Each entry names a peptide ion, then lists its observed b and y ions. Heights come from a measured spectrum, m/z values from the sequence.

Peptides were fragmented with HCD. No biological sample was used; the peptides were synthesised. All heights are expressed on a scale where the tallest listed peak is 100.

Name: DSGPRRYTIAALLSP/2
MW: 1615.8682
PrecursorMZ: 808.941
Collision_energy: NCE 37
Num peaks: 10
116.07 51 y1
203.10 46 y2
467.23 5 b8 2+
559.29 20 b10 2+
594.81 71 b11 2+
651.35 72 b12 2+
669.34 4 b6
707.89 37 b13 2+
751.41 100 b14 2+
751.43 100 y14 2+

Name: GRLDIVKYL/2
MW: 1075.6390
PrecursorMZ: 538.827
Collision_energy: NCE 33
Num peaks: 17
132.10 3 y1
214.13 2 b2
278.17 1 b5 2+
295.17 43 y2
327.21 1 b3
391.75 1 b7 2+
423.26 11 y3
442.24 40 b4
473.28 54 b8 2+
522.33 1 y4
555.32 51 b5
635.41 1 y5
654.39 100 b6
750.44 1 y6
782.49 89 b7
863.52 1 y7
945.55 1 b8

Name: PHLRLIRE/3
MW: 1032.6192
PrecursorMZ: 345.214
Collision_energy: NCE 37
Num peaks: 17
148.06 12 y1
209.13 1 y3 2+
235.12 43 b2
252.66 3 b4 2+
265.67 1 y4 2+
304.16 17 y2
309.20 1 b5 2+
343.72 15 y5 2+
348.20 2 b3
365.74 3 b6 2+
400.26 93 y6 2+
417.25 26 y3
468.79 100 y7 2+
504.30 6 b4
530.33 45 y4
686.43 1 y5
799.51 1 y6

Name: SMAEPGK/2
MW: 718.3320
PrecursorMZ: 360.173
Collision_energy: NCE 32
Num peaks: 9
147.11 10 y1
204.13 16 y2
219.08 7 b2
290.12 1 b3
301.19 100 y3
316.66 1 y6 2+
430.23 2 y4
501.27 13 y5
632.31 1 y6